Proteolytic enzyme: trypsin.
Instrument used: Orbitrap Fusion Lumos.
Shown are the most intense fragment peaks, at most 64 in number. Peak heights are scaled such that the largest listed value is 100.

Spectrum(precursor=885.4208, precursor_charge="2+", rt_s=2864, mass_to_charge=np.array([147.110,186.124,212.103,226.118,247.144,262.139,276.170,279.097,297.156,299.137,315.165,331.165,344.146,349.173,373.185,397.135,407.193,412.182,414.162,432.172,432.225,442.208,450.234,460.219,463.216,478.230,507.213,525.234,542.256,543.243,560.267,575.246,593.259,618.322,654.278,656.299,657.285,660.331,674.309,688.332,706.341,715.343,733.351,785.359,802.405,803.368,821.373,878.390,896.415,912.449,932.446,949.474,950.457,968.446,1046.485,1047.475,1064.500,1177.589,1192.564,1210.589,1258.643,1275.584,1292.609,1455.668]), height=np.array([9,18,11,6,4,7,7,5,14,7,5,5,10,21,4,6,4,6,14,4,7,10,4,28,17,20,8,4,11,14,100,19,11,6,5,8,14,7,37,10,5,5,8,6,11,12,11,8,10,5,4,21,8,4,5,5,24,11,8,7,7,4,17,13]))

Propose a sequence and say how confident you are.
EGKYDLDFKNPNSDK
Estimated confidence: almost certain

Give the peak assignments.
186.124 = internal GK, 212.103 = internal NP, 262.139 = y2, 276.170 = internal FK, 279.097 = internal YD, 297.156 = b3-H2O, 299.137 = internal PNS, 315.165 = b3, 331.165 = y3-H2O, 344.146 = internal DLD, 349.173 = y3, 407.193 = internal KYD, 414.162 = internal PNSD, 450.234 = a4, 460.219 = b4-H2O, 463.216 = y4, 478.230 = b4, 507.213 = internal YDLD, 542.256 = y5-H2O, 543.243 = y5-NH3, 560.267 = y5, 575.246 = b5-H2O, 593.259 = b5, 656.299 = y6-H2O, 657.285 = y6-NH3, 674.309 = y6, 688.332 = b6-H2O, 706.341 = b6, 802.405 = y7, 803.368 = b7-H2O, 821.373 = b7, 932.446 = y8-NH3, 949.474 = y8, 968.446 = b8, 1046.485 = y9-H2O, 1047.475 = y9-NH3, 1064.500 = y9, 1177.589 = y10, 1192.564 = b10-H2O, 1210.589 = b10, 1275.584 = y11-NH3, 1292.609 = y11, 1455.668 = y12

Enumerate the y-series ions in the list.
y2, y3, y4, y5, y6, y7, y8, y9, y10, y11 and y12.

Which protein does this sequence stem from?
Enolase (g.32430, A0A1B6FWI2, Cuerna arida), residues 161 to 175.

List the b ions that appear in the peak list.
b3, b4, b5, b6, b7, b8 and b10.